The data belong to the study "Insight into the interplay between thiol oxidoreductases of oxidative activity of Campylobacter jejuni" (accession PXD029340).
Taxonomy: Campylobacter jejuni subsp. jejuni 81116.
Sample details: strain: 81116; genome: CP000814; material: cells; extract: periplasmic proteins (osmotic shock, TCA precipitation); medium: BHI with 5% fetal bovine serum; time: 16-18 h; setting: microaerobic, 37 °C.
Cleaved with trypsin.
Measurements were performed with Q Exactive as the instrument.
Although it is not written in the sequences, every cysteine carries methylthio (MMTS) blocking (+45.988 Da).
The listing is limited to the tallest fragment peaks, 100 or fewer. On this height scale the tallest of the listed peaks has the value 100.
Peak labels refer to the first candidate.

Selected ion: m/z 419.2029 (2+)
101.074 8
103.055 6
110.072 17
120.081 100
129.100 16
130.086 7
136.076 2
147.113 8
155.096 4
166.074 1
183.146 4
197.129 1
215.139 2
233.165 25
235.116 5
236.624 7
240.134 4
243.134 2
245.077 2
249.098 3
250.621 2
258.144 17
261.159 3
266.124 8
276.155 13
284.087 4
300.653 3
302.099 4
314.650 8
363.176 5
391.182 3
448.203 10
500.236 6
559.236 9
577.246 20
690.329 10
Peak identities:
120.081	F immonium
130.086	y1-NH3
147.113	y1
215.139	internal LE-CO
233.165	a2
243.134	internal LE
245.077	internal DE
258.144	y2-H2O
261.159	b2
276.155	y2
284.087	internal EGD-H2O
302.099	internal EGD
391.182	y3
448.203	y4
559.236	y5-H2O
577.246	y5
690.329	y6
Putative peptide: FLEGDEK (99%)
Monoisotopic mass: 836.3916 Da | Precursor mass error: -0.4 ppm | Share of listed intensity explained: 69% | Cleavages seen: 6 of 6 | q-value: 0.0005 | Precursor neutral mass: 836.391 Da